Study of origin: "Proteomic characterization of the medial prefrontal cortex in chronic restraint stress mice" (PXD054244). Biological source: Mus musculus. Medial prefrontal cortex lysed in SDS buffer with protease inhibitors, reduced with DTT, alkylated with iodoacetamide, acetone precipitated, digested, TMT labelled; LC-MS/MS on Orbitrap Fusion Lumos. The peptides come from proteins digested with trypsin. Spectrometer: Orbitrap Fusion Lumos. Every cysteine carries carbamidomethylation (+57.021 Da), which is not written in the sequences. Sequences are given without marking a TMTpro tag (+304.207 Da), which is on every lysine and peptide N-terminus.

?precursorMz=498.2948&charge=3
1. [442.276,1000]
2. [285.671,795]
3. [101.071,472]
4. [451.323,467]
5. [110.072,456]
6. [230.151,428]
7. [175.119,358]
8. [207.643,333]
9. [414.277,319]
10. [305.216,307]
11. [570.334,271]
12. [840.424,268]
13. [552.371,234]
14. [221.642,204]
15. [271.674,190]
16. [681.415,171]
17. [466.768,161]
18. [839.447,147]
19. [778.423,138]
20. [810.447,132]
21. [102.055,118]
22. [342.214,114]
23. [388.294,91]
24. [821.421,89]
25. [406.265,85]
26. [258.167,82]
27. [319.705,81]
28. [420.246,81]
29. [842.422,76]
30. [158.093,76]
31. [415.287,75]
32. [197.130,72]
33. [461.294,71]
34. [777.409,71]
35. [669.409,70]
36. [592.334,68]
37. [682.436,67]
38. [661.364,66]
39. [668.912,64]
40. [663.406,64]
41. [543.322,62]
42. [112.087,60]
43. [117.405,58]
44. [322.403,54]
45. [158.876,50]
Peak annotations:
101.071  imm. Q
102.055  imm. E
110.072  imm. H
221.642  b(1)++
285.671  b(2)++
305.216  tag ion
342.214  b(3)++
414.277  a(1)+
442.276  b(1)+
451.323  y(1)+
552.371  y(2)+
570.334  b(2)+
663.406  y(3)-H2O+
681.415  y(3)+
Top candidate: HQLEETK [99%]
Modified residues: only the fixed ones; Calculated mass: 1491.8542 Da; Explained intensity: 57%; Cleavages seen: 6 of 6; From protein: Oxysterol-binding protein 1 (Osbp, Q3B7Z2); Precursor neutral mass: 1491.863 Da; Order not fixed by the main ion series: none